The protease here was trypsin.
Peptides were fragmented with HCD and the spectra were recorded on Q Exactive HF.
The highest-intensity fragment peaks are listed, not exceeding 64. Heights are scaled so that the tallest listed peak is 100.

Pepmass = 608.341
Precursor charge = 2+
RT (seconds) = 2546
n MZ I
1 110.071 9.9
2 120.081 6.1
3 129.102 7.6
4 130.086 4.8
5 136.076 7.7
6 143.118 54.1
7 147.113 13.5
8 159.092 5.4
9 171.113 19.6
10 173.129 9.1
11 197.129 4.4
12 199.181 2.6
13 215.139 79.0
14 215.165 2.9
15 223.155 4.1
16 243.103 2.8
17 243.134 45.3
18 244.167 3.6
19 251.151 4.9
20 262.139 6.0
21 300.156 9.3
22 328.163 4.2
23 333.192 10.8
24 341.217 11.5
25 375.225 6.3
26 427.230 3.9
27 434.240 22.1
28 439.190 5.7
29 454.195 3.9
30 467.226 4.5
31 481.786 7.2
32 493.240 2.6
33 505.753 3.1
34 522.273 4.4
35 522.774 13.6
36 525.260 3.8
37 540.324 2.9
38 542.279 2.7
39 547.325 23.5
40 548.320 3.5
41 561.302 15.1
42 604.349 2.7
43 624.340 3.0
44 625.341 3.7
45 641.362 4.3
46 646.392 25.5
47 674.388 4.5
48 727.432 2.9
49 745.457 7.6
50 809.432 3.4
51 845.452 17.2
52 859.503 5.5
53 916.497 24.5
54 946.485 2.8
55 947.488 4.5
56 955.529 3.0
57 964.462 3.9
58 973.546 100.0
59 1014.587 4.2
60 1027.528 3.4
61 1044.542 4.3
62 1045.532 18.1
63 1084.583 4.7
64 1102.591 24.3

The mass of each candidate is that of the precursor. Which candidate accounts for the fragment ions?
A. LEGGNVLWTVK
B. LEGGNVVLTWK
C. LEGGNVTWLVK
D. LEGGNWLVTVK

Answer: B (LEGGNVVLTWK). In terms of matched b and y ions, the counts are 8 for A, 11 for B, 8 for C and 7 for D.

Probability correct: 0.99
Interpreted peaks:
  129.102 y(1)-H2O
  130.086 y(1)-NH3
  147.113 y(1)
  159.092 immonium W
  215.139 a(2)
  243.134 b(2)
  300.156 b(3)
  328.163 int(GGNV)
  333.192 y(2)
  434.240 y(3)
  454.195 b(5)-NH3
  547.325 y(4)
  646.392 y(5)
  745.457 y(6)
  859.503 y(7)
  955.529 y(9)-H2O
  973.546 y(9)
  1084.583 y(10)-H2O
  1102.591 y(10)
Likely interfering peptide: GIEAGNIWLDK/2 at m/z 608.32, with b(2) 171.113, y(2) 262.139, y(3) 375.225, y(4) 561.302, y(5) 674.388, y(7) 845.452, y(9) 1045.532